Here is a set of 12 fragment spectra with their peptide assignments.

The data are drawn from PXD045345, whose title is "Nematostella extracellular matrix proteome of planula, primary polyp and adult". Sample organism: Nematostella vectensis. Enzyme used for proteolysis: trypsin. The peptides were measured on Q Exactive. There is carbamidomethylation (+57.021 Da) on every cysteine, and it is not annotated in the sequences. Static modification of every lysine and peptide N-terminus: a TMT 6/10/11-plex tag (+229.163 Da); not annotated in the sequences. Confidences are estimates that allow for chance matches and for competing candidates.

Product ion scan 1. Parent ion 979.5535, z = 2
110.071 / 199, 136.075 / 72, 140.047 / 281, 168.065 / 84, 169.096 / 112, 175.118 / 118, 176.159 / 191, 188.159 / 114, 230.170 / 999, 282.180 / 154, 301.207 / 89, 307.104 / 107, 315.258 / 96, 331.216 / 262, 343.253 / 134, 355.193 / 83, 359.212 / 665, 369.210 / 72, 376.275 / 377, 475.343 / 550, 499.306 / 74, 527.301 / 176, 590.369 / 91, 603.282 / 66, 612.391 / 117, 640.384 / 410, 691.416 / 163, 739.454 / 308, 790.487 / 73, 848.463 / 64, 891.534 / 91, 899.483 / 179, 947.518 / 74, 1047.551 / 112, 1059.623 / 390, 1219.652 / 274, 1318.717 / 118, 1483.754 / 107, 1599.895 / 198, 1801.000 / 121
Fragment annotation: y1 +K = 376.275, y2 +V = 475.343, y3 +D = 590.369, y4 +T = 691.416, y5 +V = 790.487, y6 +T = 891.534, y8 +PA = 1059.623, y9 +C = 1219.652, y10 +V = 1318.717, y13 +PAL = 1599.895, b1 +E = 359.212, b3 +PA = 527.301, b4 +L = 640.384, b5 +V = 739.454, b6 +C = 899.483, b12 = 1483.754, a1 = 331.216, a3 = 499.306, a4 = 612.391, internal PA = 169.096, internal PAL = 282.180, internal PATV = 369.210, tag ion = 230.170
Top hit: EPALVCPATVTDVK
Est. probability: 99%
Also possible: none close
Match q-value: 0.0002; Precursor neutral mass: 1957.092 Da; Residues the ladder does not order: P2-A3, P7-A8

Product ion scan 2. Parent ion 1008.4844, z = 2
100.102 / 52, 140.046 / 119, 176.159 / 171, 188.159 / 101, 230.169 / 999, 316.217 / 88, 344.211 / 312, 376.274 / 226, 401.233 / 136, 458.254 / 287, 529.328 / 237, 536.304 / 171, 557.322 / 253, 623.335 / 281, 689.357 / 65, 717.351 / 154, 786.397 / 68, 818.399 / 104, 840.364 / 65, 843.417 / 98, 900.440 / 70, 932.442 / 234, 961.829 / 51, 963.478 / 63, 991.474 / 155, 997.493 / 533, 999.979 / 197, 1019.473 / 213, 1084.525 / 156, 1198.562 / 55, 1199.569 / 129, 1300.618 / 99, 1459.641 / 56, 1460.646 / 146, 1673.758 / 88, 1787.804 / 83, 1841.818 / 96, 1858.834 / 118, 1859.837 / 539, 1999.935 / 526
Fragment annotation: y1 +K = 376.274, y2 +C = 536.304, y3 +S = 623.335, y4 +Y = 786.397, y5 +G = 843.417, y6 +G = 900.440, y7 +P = 997.493, y8 +S = 1084.525, y9 +N = 1198.562, y11 +CT = 1459.641, b1 +N = 344.211, b2 +G = 401.233, b3 +G = 458.254, b4 +V = 557.322, b5 +C = 717.351, b6 +T = 818.399, b7 +N = 932.442, b8 +S = 1019.473, a1 = 316.217, a4 = 529.328, a5 = 689.357, a8 = 991.474, precursor-NH3^2+ = 999.979, tag ion = 230.169
Top hit: NGGVCTNSPGGYSCK
Est. probability: 99%
Also possible: none close
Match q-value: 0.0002; Precursor neutral mass: 2014.954 Da; Residues the ladder does not order: none

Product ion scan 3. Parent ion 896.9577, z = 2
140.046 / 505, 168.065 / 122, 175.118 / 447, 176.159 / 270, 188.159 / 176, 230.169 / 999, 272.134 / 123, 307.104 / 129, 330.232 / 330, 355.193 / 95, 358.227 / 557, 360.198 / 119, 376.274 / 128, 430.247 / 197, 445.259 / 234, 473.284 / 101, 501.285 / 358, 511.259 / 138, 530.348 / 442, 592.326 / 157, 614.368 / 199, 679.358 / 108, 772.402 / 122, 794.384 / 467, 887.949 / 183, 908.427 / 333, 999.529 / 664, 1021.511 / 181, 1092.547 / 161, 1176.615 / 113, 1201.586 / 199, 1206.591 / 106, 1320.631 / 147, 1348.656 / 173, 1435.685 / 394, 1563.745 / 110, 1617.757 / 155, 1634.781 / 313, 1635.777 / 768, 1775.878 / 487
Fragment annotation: y1 +R = 175.118, y3 +AN = 360.198, y4 +I = 473.284, y7 +ANN = 772.402, y9 +NL = 999.529, y11 +SD = 1201.586, y12 +F = 1348.656, y13 +S = 1435.685, b1 +Q = 358.227, b2 +S = 445.259, b3 +F = 592.326, b4 +S = 679.358, b5 +D = 794.384, b6 +N = 908.427, b7 +L = 1021.511, b8 +A = 1092.547, b9 +N = 1206.591, b10 +N = 1320.631, y2-NH3 = 272.134, a1 = 330.232, precursor-H2O^2+ = 887.949, tag ion = 230.169
Top hit: QSFSDNLANNIANR
Est. probability: 99%
Also possible: none close
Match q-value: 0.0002; Precursor neutral mass: 1791.901 Da; Residues the ladder does not order: A12-N13

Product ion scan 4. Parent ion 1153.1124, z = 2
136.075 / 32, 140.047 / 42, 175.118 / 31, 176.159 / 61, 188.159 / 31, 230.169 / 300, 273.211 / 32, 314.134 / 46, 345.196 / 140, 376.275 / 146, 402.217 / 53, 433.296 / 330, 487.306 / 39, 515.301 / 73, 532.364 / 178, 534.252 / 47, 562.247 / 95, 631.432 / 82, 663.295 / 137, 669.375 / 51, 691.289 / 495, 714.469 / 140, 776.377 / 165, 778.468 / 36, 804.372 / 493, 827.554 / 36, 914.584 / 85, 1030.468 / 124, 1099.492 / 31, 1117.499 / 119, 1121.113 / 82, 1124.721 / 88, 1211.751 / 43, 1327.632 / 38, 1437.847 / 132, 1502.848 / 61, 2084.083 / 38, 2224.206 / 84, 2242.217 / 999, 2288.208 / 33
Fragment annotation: y1 +K = 376.275, y2 +G = 433.296, y3 +V = 532.364, y4 +V = 631.432, y5 +M(ox) = 778.468, b1 +D = 345.196, b2 +G = 402.217, b3 +C = 562.247, b4 +E = 691.289, b5 +L = 804.372, b7 +PE = 1030.468, b8 +S = 1117.499, b10 +PI = 1327.632, y5-CH4SO = 714.469, y6-CH4SO = 827.554, y7-CH4SO = 914.584, y9-CH4SO = 1124.721, y10-CH4SO = 1211.751, y12-CH4SO = 1437.847, b8-H2O = 1099.492, a3 = 534.252, a4 = 663.295, a5 = 776.377, precursor-CH4SO^2+ = 1121.113, internal PES = 314.134, tag ion = 230.169
Top hit: DGCELPESPISIM(ox)VVGK
Est. probability: 99%
Also possible: none close
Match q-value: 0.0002; Precursor neutral mass: 2304.210 Da; Residues the ladder does not order: P6-E7, P9-I10, S11-I12

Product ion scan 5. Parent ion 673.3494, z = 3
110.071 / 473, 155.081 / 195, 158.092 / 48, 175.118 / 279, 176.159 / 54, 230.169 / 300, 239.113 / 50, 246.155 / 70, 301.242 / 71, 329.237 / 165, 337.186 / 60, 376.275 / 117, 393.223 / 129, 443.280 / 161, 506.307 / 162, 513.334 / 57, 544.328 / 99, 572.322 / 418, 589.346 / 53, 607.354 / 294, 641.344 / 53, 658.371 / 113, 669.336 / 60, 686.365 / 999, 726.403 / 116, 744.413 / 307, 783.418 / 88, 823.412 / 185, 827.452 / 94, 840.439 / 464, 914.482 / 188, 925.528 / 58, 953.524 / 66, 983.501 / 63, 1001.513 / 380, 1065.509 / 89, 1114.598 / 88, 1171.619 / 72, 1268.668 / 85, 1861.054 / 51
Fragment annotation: y1 +R = 175.118, y2 +A = 246.155, y3 +F = 393.223, y4 +I = 506.307, y5 +T = 607.354, y6 +H = 744.413, y9 +SSM(ox) = 1065.509, b1 +V = 329.237, b2 +N = 443.280, b3 +E = 572.322, b4 +N = 686.365, b5 +P = 783.418, b6 +G = 840.439, b7 +L = 953.524, y1-NH3 = 158.092, y5-H2O = 589.346, y6-H2O = 726.403, y7-CH4SO = 827.452, y8-CH4SO = 914.482, y9-CH4SO = 1001.513, y10-CH4SO = 1114.598, y11-CH4SO = 1171.619, y12-CH4SO = 1268.668, b4-NH3 = 669.336, b6-NH3 = 823.412, a1 = 301.242, a3 = 544.328, a4 = 658.371, a7 = 925.528, internal PG = 155.081, internal HT = 239.113, imm. H = 110.071, tag ion = 230.169
Top hit: VNENPGLSSM(ox)HTIFAR
Est. probability: 99%
Also possible: none close
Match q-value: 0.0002; Precursor neutral mass: 2017.026 Da; Residues the ladder does not order: S8-M10

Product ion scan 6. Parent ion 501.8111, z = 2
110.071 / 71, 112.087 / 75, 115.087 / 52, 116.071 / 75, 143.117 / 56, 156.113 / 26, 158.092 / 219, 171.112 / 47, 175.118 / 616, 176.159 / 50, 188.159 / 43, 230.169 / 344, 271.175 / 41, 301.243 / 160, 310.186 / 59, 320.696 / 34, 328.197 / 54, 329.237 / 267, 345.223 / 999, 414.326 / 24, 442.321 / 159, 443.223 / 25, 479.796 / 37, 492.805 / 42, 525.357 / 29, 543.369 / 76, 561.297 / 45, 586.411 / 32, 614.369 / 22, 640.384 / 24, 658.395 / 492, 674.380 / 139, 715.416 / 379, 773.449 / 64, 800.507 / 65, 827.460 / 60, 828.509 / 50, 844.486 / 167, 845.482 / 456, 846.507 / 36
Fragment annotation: y1 +R = 175.118, y3 +GL = 345.223, y5 +TD = 561.297, y6 +I = 674.380, b1 +V = 329.237, b2 +I = 442.321, b3 +T = 543.369, b4 +D = 658.395, b5 +G = 715.416, y1-NH3 = 158.092, y2-NH3 = 271.175, y3-NH3 = 328.197, y4-NH3 = 443.223, b3-H2O = 525.357, b4-H2O = 640.384, a1 = 301.243, a2 = 414.326, precursor-H2O^2+ = 492.805, internal GL-CO = 143.117, internal GL = 171.112, imm. R-NH3 = 112.087, tag ion = 230.169
Top hit: VITDGLR
Est. probability: 99%
Also possible: none close
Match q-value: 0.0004; Precursor neutral mass: 1001.608 Da; Residues the ladder does not order: none

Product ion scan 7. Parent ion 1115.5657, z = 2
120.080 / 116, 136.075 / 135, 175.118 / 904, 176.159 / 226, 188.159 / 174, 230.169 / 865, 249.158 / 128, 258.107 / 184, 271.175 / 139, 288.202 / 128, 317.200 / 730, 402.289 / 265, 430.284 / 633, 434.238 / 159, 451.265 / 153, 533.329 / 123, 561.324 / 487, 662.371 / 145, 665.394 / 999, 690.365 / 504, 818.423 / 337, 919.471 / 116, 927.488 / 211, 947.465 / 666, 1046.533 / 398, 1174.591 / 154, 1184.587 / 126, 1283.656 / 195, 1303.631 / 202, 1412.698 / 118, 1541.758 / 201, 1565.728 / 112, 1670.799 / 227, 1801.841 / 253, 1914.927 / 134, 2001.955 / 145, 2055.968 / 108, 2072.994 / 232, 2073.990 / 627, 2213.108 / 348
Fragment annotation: y1 +R = 175.118, y2 +L = 288.202, y3 +Y = 451.265, y5 +TI = 665.394, y7 +FD = 927.488, y9 +QE = 1184.587, y10 +V = 1283.656, y11 +E = 1412.698, b1 +S = 317.200, b2 +L = 430.284, b3 +M = 561.324, b4 +E = 690.365, b5 +Q = 818.423, b6 +E = 947.465, b7 +V = 1046.533, b8 +Q = 1174.591, b9 +E = 1303.631, b11 +FD = 1565.728, y2-NH3 = 271.175, y3-NH3 = 434.238, a2 = 402.289, a3 = 533.329, a4 = 662.371, a6 = 919.471, internal EQ = 258.107, imm. F = 120.080, imm. Y = 136.075, tag ion = 230.169
Top hit: SLMEQEVQEFDTIYLR
Est. probability: 99%
Also possible: none close
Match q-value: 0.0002; Precursor neutral mass: 2229.117 Da; Residues the ladder does not order: F10-D11, T12-I13

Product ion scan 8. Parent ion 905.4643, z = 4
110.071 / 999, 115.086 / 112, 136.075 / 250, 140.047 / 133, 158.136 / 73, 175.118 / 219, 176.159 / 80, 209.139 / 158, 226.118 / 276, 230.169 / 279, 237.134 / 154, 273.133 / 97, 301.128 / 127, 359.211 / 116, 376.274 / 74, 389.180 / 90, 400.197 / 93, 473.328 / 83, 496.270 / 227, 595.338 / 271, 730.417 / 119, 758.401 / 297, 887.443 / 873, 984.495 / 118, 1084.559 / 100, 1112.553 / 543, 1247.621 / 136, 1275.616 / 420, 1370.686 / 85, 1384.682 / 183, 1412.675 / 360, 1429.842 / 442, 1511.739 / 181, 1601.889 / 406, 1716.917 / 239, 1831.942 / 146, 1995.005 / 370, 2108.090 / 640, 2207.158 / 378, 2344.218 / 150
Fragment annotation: y1 +R = 175.118, y6 = 730.417, y10 = 1429.842, y12 +GD = 1601.889, y13 +D = 1716.917, y14 +D = 1831.942, y15 +Y = 1995.005, y16 +I = 2108.090, y17 +V = 2207.158, y18 +H = 2344.218, b1 +E = 359.211, b2 +H = 496.270, b3 +V = 595.338, b4 +Y = 758.401, b5 +E = 887.443, b6 +P = 984.495, b7 +Q = 1112.553, b8 +Y = 1275.616, b9 +H = 1412.675, b10 +V = 1511.739, a7 = 1084.559, a8 = 1247.621, a9 = 1384.682, internal HV-CO = 209.139, internal PQ = 226.118, internal HV = 237.134, internal YH-CO = 273.133, internal YH = 301.128, internal PQY = 389.180, internal HVY = 400.197, imm. H = 110.071, imm. Y = 136.075, tag ion = 230.169
Top hit: EHVYEPQYHVIYDDGDKGWVTVNQLR
Est. probability: 99%
Also possible: none close
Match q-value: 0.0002; Precursor neutral mass: 3617.828 Da; Residues the ladder does not order: G15-D16, K17-V20, T21-L25

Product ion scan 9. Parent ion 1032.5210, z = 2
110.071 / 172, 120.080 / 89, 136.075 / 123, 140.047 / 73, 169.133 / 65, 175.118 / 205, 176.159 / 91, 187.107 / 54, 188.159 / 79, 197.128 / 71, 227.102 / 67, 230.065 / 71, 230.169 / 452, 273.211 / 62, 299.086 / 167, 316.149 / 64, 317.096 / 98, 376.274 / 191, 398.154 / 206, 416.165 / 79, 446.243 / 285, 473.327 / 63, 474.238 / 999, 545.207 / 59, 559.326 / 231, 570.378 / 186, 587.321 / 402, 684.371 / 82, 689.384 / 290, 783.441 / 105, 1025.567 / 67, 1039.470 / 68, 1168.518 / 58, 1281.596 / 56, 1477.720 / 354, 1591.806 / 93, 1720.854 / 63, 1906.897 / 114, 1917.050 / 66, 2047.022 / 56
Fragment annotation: y1 +R = 175.118, y7 = 1039.470, y8 +E = 1168.518, y9 +L = 1281.596, y11 +PV = 1477.720, b2 +DE = 474.238, b3 +I = 587.321, b4 +P = 684.371, b5 +V = 783.441, b7 +LE = 1025.567, a2 = 446.243, a3 = 559.326, internal PV-CO = 169.133, internal PV = 197.128, imm. Y = 136.075, tag ion = 230.169
Top hit: DEIPVLEYQMQQWR
Est. probability: 99%
Also possible: none close
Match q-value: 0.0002; Precursor neutral mass: 2063.027 Da; Residues the ladder does not order: D1-E2, Y8-W13

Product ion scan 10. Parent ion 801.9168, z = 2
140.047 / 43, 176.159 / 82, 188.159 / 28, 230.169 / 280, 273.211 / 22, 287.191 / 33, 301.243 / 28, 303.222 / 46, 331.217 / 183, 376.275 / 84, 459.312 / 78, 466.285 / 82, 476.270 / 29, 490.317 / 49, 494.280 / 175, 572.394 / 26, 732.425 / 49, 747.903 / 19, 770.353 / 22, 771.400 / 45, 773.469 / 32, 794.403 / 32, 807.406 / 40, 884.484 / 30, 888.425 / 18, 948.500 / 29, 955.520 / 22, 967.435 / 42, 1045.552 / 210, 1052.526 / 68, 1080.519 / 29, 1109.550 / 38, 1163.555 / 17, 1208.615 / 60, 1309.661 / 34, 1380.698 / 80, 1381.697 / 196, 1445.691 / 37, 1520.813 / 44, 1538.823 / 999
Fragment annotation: y1 +K = 376.275, y7 = 1109.550, b1 +T = 331.217, b2 +Y = 494.280, b5 +PSE = 807.406, b6 +C = 967.435, b7 +I = 1080.519, y2-CH4SO = 459.312, y3-CH4SO = 572.394, y4-CH4SO = 732.425, y6-CH4SO = 948.500, y7-CH4SO = 1045.552, y8-CH4SO = 1208.615, b2-H2O = 476.270, b8-CH4SO = 1163.555, a1 = 303.222, a2 = 466.285, a7 = 1052.526, tag ion = 230.169
Top hit: TYPSECIM(ox)K
Est. probability: 99%
Also possible: none close
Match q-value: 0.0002; Precursor neutral mass: 1601.819 Da; Residues the ladder does not order: P3-E5

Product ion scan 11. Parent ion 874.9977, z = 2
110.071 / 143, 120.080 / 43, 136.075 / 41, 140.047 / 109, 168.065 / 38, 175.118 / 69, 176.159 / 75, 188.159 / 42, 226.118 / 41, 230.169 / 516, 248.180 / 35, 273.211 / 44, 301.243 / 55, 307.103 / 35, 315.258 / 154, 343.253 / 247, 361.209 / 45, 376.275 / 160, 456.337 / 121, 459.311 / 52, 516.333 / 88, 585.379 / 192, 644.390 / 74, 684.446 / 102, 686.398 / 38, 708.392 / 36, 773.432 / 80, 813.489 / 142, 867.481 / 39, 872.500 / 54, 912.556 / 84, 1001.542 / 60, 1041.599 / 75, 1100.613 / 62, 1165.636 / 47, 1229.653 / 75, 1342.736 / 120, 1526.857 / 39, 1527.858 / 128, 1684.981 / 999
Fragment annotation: y1 +K = 376.275, y4 +QGM(ox) = 708.392, b1 +I = 343.253, b2 +L = 456.337, b3 +E = 585.379, b4 +V = 684.446, b5 +E = 813.489, b6 +V = 912.556, b7 +E = 1041.599, y2-CH4SO = 459.311, y3-CH4SO = 516.333, y4-CH4SO = 644.390, y5-CH4SO = 773.432, y6-CH4SO = 872.500, y7-CH4SO = 1001.542, y8-CH4SO = 1100.613, y9-CH4SO = 1229.653, y10-CH4SO = 1342.736, a1 = 315.258, tag ion = 230.169
Top hit: ILEVEVEQGM(ox)K
Est. probability: 99%
Also possible: none close
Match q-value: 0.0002; Precursor neutral mass: 1747.981 Da; Residues the ladder does not order: Q8-M10

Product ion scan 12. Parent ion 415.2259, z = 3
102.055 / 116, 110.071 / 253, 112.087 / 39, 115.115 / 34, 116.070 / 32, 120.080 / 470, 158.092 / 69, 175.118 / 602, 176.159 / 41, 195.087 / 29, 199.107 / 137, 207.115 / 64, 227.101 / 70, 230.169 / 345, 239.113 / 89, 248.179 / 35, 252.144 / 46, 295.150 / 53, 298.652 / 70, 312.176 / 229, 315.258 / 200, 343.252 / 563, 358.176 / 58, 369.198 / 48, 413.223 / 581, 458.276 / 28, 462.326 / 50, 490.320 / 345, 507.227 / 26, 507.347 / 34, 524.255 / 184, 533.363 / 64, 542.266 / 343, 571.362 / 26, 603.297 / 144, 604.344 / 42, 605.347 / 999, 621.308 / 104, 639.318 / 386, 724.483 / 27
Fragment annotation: y1 +R = 175.118, y2 +H = 312.176, y3 +T = 413.223, y3^2+ = 207.115, y4 +E = 542.266, y5 +P = 639.318, b1 +I = 343.252, b2 +F = 490.320, b3 +D = 605.347, y1-NH3 = 158.092, y2-NH3 = 295.150, y4-H2O = 524.255, y5-H2O = 621.308, a1 = 315.258, a2 = 462.326, internal PE-CO = 199.107, internal PE = 227.101, internal TH = 239.113, imm. E = 102.055, imm. H = 110.071, imm. R-NH3 = 112.087, imm. F = 120.080, tag ion = 230.169
Top hit: IFDPETHR
Est. probability: 99%
Also possible: none close
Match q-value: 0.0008; Precursor neutral mass: 1242.656 Da; Residues the ladder does not order: none